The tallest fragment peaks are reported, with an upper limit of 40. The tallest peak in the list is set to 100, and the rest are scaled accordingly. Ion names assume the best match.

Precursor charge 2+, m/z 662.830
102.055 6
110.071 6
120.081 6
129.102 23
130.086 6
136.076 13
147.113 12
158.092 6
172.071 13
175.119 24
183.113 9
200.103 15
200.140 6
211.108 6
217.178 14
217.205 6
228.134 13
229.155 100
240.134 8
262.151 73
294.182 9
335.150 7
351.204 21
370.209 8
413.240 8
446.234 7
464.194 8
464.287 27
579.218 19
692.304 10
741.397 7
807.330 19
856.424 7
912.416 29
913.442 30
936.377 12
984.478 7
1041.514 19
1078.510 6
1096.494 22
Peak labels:
229.16 → y2
413.24 → y4
912.42 → b10
1096.49 → b12
1078.51 → b12-H2O
102.06 → immonium E
Candidates:
- KPGNNEGSGAPSPL (possible, 60%)

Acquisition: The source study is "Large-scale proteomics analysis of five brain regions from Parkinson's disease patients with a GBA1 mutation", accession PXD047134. Sample organism: Homo sapiens. The sample: material: brain tissue; clinical group: control. Digest: trypsin. Instrument used: Q Exactive HF. Fragmentation used: HCD.